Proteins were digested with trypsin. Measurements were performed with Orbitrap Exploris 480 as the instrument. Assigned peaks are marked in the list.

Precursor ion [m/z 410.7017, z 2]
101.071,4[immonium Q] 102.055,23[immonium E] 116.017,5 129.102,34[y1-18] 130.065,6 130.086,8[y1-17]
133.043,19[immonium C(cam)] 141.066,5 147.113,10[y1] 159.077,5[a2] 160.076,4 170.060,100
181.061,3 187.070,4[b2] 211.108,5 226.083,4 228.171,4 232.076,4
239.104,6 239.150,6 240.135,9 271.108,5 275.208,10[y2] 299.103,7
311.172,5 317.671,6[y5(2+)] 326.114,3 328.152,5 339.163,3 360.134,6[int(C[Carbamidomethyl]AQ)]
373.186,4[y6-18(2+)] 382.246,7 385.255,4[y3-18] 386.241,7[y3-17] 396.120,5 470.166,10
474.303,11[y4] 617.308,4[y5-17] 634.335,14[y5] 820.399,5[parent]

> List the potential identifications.
GEC[Carbamidomethyl]AQKK
How sure: high, 98%
Other candidates: nothing close